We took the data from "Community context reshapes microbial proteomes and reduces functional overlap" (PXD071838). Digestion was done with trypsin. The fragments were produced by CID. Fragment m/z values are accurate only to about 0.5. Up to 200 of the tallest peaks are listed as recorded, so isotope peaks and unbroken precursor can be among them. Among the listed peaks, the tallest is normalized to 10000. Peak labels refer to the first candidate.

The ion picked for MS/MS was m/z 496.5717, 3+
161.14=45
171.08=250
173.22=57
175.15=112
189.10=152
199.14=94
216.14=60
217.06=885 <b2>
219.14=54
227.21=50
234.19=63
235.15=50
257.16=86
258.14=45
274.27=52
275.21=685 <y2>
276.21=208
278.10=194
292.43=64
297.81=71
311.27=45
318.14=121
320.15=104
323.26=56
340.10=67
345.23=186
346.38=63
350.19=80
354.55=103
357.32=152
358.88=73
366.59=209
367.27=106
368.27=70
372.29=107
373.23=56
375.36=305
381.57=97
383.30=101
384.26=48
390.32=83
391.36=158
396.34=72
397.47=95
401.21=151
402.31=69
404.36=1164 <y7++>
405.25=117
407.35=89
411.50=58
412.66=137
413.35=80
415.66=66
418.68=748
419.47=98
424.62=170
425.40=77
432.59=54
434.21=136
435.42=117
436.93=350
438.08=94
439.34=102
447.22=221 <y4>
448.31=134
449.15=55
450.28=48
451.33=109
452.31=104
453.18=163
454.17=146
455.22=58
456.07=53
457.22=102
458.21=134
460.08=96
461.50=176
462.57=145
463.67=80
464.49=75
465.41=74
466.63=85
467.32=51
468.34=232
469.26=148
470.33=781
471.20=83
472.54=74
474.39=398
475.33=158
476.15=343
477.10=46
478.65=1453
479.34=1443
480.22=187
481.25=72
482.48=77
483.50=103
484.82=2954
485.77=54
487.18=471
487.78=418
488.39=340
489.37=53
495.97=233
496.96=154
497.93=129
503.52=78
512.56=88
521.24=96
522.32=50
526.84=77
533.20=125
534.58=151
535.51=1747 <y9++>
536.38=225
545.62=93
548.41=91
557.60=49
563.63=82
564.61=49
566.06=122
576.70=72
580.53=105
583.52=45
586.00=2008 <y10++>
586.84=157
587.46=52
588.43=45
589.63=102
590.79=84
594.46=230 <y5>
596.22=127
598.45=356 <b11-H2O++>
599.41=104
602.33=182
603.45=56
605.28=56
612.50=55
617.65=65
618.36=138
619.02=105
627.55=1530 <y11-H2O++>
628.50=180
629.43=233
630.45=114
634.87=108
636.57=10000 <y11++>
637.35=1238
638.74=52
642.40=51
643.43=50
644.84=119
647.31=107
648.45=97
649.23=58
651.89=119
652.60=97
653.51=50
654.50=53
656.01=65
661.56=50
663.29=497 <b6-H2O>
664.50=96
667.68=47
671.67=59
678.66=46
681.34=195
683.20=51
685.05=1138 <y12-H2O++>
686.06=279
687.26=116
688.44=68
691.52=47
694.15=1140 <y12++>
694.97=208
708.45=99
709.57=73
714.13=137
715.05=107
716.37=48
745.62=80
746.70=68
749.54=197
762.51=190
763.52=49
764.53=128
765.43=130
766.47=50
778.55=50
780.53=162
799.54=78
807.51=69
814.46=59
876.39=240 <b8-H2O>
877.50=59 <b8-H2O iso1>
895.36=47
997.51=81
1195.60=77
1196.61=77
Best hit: TDTTFDVNFGDKK
Assignment confidence: 99%
Other possibilities: none in contention
Modified residues: none
Elemental formula: C65H98N16O24
Calculated mass: 1486.6940 Da
Bonds covered: 8 of 12
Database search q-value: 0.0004